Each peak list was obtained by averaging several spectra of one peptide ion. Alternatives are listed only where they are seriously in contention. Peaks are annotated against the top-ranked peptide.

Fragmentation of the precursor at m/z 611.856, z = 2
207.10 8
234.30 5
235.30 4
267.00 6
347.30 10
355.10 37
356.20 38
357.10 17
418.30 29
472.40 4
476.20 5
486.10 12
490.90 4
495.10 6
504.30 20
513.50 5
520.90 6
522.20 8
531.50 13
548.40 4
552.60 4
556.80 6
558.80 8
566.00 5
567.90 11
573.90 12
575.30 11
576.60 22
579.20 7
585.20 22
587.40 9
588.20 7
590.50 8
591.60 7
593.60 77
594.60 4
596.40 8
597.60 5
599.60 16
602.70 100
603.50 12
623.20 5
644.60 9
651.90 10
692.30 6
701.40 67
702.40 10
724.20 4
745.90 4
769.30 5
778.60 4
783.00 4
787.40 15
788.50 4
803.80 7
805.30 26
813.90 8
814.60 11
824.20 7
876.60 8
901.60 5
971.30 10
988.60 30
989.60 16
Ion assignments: 234.30 is y2+ +SK; 347.30 is y3+ +L; 418.30 is y4+ +A; 531.50 is y5+ +L; 644.60 is y6+ +I; 701.40 is y7+ +G; 814.60 is y8+ +L; 901.60 is y9+ +S; 988.60 is y10+ +S; 522.20 is b5+; 579.20 is b6+ +G; 692.30 is b7+ +I; 876.60 is b9+ +LA; 989.60 is b10+ +L; 504.30 is b5-H2O+; 787.40 is b8-H2O+; 207.10 is a2+; 602.70 is precursor-H2O++; 702.40 is y7+ M+1; 788.50 is b8-H2O+ M+1
Interpretation: SFSSLGILALSK
Probability: 0.99
Alternatives: -
Mods: none; Formula: C56H95N13O17; Explained intensity: 44%; Protein match: Uncharacterized protein C23A1.02c (SPAC23A1.02c, O42841); Position in protein: 226-237; Order taken from the database: S1-F2, S11-K12

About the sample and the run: Sample from Schizosaccharomyces pombe. Frag. method: CID. Fragment tolerance: 0.5 m/z.